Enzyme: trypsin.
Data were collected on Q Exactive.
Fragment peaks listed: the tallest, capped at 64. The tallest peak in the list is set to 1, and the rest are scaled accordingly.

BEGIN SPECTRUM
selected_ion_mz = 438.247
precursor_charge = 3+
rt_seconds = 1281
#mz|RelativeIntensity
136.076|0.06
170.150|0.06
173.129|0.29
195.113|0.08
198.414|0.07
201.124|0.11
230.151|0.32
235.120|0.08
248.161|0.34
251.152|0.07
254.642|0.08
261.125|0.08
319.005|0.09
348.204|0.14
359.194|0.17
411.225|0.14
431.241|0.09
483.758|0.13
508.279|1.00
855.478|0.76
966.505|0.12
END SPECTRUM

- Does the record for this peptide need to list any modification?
  No reportable modification.

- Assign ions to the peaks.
  136.076 -> immonium Y, 173.129 -> a2, 201.124 -> b2, 230.151 -> y2-H2O, 235.120 -> internal HP, 248.161 -> y2, 251.152 -> internal IH, 254.642 -> y4++, 261.125 -> internal PY, 348.204 -> internal PIH, 359.194 -> internal TKE, 411.225 -> y3, 483.758 -> y8-H2O++, 508.279 -> y4, 855.478 -> y7, 966.505 -> y8-H2O

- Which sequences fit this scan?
  #1 VTKEPIHPYTK, probability 0.99